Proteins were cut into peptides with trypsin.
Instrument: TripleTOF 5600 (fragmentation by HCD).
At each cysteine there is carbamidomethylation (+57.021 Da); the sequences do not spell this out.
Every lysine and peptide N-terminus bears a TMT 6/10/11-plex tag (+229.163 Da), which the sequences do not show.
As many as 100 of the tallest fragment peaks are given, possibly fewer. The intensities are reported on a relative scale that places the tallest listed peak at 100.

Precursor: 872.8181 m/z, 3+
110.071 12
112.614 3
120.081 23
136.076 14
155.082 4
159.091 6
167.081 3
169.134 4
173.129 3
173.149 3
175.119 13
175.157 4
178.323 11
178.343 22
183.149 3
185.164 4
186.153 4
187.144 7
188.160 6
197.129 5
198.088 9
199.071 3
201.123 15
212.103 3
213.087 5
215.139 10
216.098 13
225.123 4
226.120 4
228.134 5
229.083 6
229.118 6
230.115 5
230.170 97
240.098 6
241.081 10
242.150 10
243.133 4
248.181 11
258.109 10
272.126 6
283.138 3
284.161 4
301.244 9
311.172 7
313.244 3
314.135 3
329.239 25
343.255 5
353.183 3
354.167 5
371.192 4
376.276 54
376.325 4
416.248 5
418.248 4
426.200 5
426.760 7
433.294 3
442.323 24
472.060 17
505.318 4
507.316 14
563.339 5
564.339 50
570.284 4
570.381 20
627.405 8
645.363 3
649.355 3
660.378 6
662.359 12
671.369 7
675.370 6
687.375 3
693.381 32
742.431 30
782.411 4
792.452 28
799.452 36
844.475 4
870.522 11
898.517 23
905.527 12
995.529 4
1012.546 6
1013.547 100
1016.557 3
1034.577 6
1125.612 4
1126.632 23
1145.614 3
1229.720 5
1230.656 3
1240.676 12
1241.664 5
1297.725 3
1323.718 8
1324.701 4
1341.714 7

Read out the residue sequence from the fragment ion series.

Precursor m/z 872.8181, charge 3+, neutral mass 2615.432 Da.

Start at 19.018 (water plus a proton) and follow the y series from the C-terminus:
y1 376.276: +357.258 = K(+229.16)
y2 507.316: +131.040 = M
y3 564.339: +57.023 = G
y4 693.381: +129.042 = E
y5 792.452: +99.071 = V
y6 905.527: +113.075 = L/I
y7 1034.577: +129.050 = E
What is left from the last y ion to MH+: 1581.86 = a gap, not read here

From a start of one proton (1.007), the b ions read from the N-terminal end:
b1 329.239: +328.232 = V with the terminal +229.16
b2 442.323: +113.084 = L/I
b3 570.381: +128.058 = Q
b4 627.405: +57.024 = G
b5 742.431: +115.026 = D
b6 799.452: +57.021 = G
b7 898.517: +99.065 = V
b8 1013.547: +115.030 = D
b9 1126.632: +113.085 = L/I
b10 1240.676: +114.044 = N
b11 1341.714: +101.038 = T

b 1341.714 plus y 1034.577 differs from the neutral mass plus two protons by 241.16 = maybe L/I + Q; order not shown

Putting the steps together: VLQGDGVDLNT<gap 241.16>ELVEGMK. This is not a full sequence. Leu and Ile weigh the same, so both are written L.

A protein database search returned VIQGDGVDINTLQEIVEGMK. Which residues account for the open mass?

241.16: LQ, 241.143 by calculation
The peptide's calculated mass is 2615.425 Da.

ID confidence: almost certain
Peak identities:
int(TL-CO) 187.144
int(TL-H2O) 197.129
int(NT-H2O) 198.088
int(DI-CO) 201.123
int(TL) 215.139
int(NT) 216.098
int(EI-H2O) 225.123
int(IN) 228.134
int(DI) 229.118
int(QE-CO) 230.115
cleaved tag 230.170
int(QE-H2O) 240.098
int(IQ) 242.150
int(EI) 243.133
int(QE) 258.109
int(DGV) 272.126
a1 301.244
b1 329.239
int(LQE-H2O) 353.183
int(LQE) 371.192
y1 376.276
b2 442.323
y2 507.316
y3 564.339
b3 570.381
b4 627.405
y4-H2O 675.370
y4 693.381
b5 742.431
y5 792.452
b6 799.452
a7 870.522
b7 898.517
y6 905.527
y16^2+ 995.529
b8 1013.547
y7-H2O 1016.557
y7 1034.577
b9 1126.632
y8-NH3 1145.614
b10 1240.676
b11-H2O 1323.718
b11-NH3 1324.701
b11 1341.714